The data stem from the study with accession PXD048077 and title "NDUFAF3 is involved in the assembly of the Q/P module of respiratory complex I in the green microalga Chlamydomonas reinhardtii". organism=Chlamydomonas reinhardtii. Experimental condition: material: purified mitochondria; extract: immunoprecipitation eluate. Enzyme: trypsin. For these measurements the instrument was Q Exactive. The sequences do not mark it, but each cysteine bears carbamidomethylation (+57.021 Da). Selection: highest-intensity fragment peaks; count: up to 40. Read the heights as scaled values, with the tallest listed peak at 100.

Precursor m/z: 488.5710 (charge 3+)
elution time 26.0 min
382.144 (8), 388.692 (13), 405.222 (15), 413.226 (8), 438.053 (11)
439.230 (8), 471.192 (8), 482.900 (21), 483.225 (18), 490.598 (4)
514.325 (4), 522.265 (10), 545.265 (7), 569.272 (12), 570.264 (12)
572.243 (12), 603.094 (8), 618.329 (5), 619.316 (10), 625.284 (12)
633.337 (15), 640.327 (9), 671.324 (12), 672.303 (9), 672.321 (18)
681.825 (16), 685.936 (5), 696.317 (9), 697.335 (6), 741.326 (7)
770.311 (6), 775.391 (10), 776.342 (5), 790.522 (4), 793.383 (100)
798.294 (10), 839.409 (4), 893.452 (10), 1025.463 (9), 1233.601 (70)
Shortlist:
#1 TEGFHVPAGETYR (prob. 99%)
PTMs: none
Monoisotopic mass: 1462.6841 Da
Mass error: +4.8 ppm
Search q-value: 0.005
Protein's organism: Chlamydomonas reinhardtii
Order not fixed by the main ion series: G3-H5, P7-A8, G9-E10, T11-R13
Assignments:
439.230,y_3
625.284,y_5
793.383,y_7
1233.601,y_11
681.825,y_12++
572.243,b_5
671.324,b_6
839.409,b_8
1025.463,b_10
776.342,y_7-NH3
482.900,precursor-NH3+++
405.222,int(HVPA)